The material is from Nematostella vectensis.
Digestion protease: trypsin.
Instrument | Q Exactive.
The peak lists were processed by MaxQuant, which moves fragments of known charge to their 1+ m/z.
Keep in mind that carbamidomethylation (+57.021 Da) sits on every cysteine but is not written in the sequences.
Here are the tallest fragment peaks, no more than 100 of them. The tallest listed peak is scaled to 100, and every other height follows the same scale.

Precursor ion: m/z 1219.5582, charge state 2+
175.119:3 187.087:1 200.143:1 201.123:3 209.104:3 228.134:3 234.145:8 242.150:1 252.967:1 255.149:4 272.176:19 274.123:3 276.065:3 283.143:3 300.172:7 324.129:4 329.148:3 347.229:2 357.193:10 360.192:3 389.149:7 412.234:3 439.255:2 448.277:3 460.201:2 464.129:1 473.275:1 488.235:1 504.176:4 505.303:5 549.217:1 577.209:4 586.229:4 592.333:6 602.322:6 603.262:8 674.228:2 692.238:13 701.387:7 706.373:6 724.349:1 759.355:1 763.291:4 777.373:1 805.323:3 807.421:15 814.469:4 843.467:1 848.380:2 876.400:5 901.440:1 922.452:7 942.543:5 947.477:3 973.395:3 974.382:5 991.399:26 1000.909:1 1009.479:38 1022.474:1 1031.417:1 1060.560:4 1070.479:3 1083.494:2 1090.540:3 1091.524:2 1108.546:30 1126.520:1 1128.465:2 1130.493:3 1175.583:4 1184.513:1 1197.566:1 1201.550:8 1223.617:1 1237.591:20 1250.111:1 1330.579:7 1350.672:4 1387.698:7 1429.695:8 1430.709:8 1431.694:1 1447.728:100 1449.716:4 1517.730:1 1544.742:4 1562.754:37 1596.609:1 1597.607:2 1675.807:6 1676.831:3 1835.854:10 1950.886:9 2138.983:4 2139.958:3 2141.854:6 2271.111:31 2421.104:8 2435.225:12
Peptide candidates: {"WIGMDCLDPLEVSDTNSGTISK": 0.99}
Modifications: only the fixed ones
Molecular formula: C103H164N26O38S2
Explained intensity: 66%
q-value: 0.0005
Species: Nematostella vectensis
Peak identities: {"201.12": "IS internal", "234.15": "y2", "272.18": "a2", "274.12": "CL internal", "276.07": "DC internal", "300.17": "b2", "347.23": "y3", "357.19": "b3", "389.15": "DCL internal", "439.26": "LDPL internal", "448.28": "y4", "464.13": "GMDC internal", "488.24": "b4", "504.18": "DCLD internal", "505.30": "y5", "592.33": "y6", "603.26": "b5", "706.37": "y7", "763.29": "b6", "807.42": "y8", "922.45": "y9", "973.40": "b8-18", "991.40": "b8", "1009.48": "y10", "1090.54": "y11-18", "1091.52": "y11-17", "1108.55": "y11", "1126.52": "y21(2+)", "1201.55": "b10", "1237.59": "y12", "1330.58": "b11", "1350.67": "y13", "1430.71": "y14-17", "1447.73": "y14", "1544.74": "y15-18", "1562.75": "y15", "1835.85": "y17", "1950.89": "y18", "2138.98": "y20"}